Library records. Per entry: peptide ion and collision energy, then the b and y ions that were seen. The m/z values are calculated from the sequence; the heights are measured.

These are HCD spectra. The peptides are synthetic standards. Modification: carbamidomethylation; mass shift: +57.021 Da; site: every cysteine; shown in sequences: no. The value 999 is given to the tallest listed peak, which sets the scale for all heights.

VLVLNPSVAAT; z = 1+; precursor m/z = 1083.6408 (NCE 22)
213.160 <15> b2
312.228 <49> b3
361.208 <4> y4
425.312 <37> b4
448.240 <2> y5
539.355 <271> b5
545.293 <999> y6
636.408 <52> b6
659.336 <233> y7
723.440 <144> b7
772.420 <91> y8
822.508 <615> b8
871.488 <41> y9
893.545 <413> b9
964.583 <420> b10
984.572 <3> y10

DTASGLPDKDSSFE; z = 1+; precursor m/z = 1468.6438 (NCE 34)
217.082 <23> b2
288.119 <19> b3
295.129 <15> y2
375.151 <13> b4
382.161 <7> y3
432.173 <101> b5
469.193 <5> y4
545.257 <82> b6
642.309 <8> b7
712.315 <235> y6
827.342 <37> y7
885.431 <18> b9
924.395 <999> y8
1000.458 <119> b10
1037.479 <58> y9
1087.490 <51> b11
1094.500 <54> y10
1174.522 <32> b12
1181.532 <48> y11
1252.569 <22> y12
1321.591 <9> b13
1353.617 <27> y13

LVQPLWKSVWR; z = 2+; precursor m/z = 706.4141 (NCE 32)
175.119 <63> y1
213.160 <183> b2
341.218 <137> b3
361.198 <30> y2
431.240 <39> y6(2+)
438.271 <13> b4
460.267 <25> y3
487.782 <33> y7(2+)
526.319 <7> b9(2+)
536.309 <410> y8(2+)
547.299 <175> y4
551.355 <13> b5
600.338 <46> y9(2+)
649.872 <31> y10(2+)
675.394 <191> y5
737.434 <10> b6
861.473 <217> y6
952.561 <3> b8
974.557 <95> y7
1071.610 <999> y8
1199.668 <139> y9
1298.737 <9> y10

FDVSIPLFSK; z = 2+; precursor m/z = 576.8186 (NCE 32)
147.113 <49> y1
234.145 <75> y2
263.103 <606> b2
362.171 <72> b3
381.213 <159> y3
449.203 <56> b4
494.297 <34> y4
591.350 <999> y5
704.434 <147> y6
791.466 <441> y7
890.535 <298> y8
1005.562 <155> y9